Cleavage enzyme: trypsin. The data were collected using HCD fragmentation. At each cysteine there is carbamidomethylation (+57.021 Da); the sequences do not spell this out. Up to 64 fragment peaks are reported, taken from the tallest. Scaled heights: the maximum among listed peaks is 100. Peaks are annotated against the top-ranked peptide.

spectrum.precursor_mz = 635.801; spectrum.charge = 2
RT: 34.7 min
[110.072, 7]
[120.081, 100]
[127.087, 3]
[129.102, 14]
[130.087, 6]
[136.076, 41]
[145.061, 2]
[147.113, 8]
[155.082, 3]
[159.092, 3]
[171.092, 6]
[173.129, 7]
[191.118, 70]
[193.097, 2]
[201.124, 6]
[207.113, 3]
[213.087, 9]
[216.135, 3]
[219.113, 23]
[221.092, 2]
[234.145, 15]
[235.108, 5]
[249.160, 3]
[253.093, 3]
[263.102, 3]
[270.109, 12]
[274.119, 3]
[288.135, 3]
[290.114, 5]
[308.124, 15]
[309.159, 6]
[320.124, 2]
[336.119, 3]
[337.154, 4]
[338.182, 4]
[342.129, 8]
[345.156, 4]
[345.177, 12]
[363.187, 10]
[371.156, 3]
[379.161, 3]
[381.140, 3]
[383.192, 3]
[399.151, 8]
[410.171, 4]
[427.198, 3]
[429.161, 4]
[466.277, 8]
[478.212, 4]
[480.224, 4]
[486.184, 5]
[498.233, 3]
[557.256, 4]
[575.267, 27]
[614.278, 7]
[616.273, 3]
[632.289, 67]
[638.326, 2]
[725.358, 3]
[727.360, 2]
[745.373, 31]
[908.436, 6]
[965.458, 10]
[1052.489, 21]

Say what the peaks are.
ion	m/z
imm(F)	120.081
internal GP-CO	127.087
y1-H2O+	129.102
y1-NH3+	130.087
imm(Y)	136.076
internal SG	145.061
y1+	147.113
internal GP	155.082
a2+	191.118
internal GY-CO	193.097
internal FS-CO	207.113
internal PD	213.087
y2-H2O+	216.135
b2+	219.113
internal GY	221.092
y2+	234.145
internal FS	235.108
internal GPD	270.109
b3-H2O+	288.135
internal SGY-H2O	290.114
internal SGY	308.124
internal PDE	342.129
b4-H2O+	345.156
y3-H2O+	345.177
y3+	363.187
internal LGPD	383.192
internal GPDE	399.151
internal PDES	429.161
y4+	478.212
y5-H2O+	557.256
y5+	575.267
y6-H2O+	614.278
y6+	632.289
y7-H2O+	727.360
y7+	745.373
y8+	908.436
y9+	965.458
y10+	1052.489

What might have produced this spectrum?
#1 AFSGYLGPDESK: 99%

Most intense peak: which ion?
The signal at m/z 120.081 is annotated imm(F): the immonium ion of phenylalanine.

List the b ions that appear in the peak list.
b2.